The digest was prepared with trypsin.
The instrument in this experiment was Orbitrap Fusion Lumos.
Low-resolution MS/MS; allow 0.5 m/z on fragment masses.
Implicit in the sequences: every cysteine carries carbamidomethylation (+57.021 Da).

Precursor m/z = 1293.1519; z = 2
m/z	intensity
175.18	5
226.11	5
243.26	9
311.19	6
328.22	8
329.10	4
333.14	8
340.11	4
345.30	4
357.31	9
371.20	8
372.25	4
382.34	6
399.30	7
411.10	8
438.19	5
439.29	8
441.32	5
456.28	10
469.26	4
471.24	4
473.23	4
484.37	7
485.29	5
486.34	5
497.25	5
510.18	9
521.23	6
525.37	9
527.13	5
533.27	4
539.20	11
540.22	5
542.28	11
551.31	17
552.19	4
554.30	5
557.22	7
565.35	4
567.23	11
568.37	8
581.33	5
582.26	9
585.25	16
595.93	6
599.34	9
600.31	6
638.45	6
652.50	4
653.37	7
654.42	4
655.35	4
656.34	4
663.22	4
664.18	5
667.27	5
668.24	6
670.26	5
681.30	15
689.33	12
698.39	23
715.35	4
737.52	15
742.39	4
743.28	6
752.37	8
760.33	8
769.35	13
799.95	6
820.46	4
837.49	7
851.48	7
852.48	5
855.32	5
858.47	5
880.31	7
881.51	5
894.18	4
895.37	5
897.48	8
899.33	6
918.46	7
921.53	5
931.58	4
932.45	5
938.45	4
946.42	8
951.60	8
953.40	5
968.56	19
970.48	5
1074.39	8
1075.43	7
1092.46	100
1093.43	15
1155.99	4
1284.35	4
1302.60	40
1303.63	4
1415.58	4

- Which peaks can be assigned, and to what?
  333.14 is y2; 551.31 is y4; 737.52 is y6; 851.48 is y7; 938.45 is y8; 1092.46 is y10; 1302.60 is y12; 243.26 is b2; 371.20 is b3; 599.34 is b5; 698.39 is b6; 769.35 is b7; 897.48 is b8; 968.56 is b9; 533.27 is y4-18; 921.53 is y8-17; 581.33 is b5-18; 582.26 is b5-17; 681.30 is b6-17; 752.37 is b7-17; 880.31 is b8-17; 951.60 is b9-17; 552.19 is y4+i; 852.48 is y7+i; 1093.43 is y10+i; 1303.63 is y12+i

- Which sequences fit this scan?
  IEQNNVAQATTIPIPGSNGEFAWK
Confidence: secure